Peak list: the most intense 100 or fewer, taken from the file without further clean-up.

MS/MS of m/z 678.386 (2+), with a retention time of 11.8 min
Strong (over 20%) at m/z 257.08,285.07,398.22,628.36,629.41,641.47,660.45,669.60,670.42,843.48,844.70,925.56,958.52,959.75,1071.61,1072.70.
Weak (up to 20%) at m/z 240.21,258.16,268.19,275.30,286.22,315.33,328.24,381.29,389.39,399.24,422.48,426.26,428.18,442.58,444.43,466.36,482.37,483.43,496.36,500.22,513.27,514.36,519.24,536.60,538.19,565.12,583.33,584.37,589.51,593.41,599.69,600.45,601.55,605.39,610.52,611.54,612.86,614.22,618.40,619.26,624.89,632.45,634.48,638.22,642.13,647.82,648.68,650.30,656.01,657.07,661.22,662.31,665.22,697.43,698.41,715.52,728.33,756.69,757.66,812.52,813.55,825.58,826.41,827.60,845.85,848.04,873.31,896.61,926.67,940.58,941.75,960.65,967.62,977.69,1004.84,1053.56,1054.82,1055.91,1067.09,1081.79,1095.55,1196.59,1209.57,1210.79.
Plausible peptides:
1. (+57.02)-NILDSKPAANKK (prob. 50%)
2. something else (prob. 50%)
Neutral mass: 1354.757 Da
Fragment annotation:
mz,ion
257.08,a2
268.19,b2-NH3
275.30,y2
285.07,b2
381.29,b3-NH3
389.39,y3
398.22,b3
399.24,b3+i
513.27,b4
583.33,b5-NH3
600.45,b5
628.36,y6
629.41,y6+i
669.60,p-H2O^2
728.33,b6
843.48,y8
896.61,b8
940.58,y9-H2O
958.52,y9
967.62,b9
1071.61,y10
1072.70,y10+i
1209.57,b11

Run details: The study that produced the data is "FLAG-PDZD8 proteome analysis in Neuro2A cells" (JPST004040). The analysed material came from Mus musculus. The sample: strain: Neuro2A; material: cells; extract: anti-FLAG immunoprecipitate, SDS-PAGE gel. Digested with trypsin. Data were collected with CID fragmentation on LTQ Orbitrap. Expect fragment mass errors of up to 0.5 m/z.